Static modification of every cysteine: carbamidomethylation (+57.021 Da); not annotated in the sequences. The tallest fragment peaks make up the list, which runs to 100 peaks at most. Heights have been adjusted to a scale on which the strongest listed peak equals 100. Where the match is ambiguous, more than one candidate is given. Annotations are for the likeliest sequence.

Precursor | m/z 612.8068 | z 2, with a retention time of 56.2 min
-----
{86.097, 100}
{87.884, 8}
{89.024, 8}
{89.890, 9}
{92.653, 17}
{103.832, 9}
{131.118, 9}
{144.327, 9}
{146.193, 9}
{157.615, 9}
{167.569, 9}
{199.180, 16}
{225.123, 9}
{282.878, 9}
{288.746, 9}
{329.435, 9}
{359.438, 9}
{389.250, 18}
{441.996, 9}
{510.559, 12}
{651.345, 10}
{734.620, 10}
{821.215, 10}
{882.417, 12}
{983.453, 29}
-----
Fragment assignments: 389.250 (y3+ +TIR), 651.345 (y5+ +FD), 882.417 (y7+ +AC), 983.453 (y8+ +T), 225.123 (b2-NH3+), 86.097 (immonium L/I)
Suggested sequence: IQTACFDTIR
ID confidence: fairly confident, 90%
Next best: n/a
Modifications: only the fixed ones | Chemical formula: C52H85N15O17S | Precursor mass error: +1.8 ppm

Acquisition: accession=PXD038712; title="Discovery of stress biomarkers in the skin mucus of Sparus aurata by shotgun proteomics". The sample under study is from Sparus aurata. Skin mucus diluted, solubilised with DTT/EDTA buffer, cleaned up with a 2D clean-up kit, SP3 preparation, trypsin/LysC digestion; nanoLC C18 (50 cm) on Q Exactive, positive DDA top-10 HCD. Sample details: material: skin mucus; treatment: hypoxia. The peptides come from proteins digested with trypsin. These spectra were measured on Q Exactive.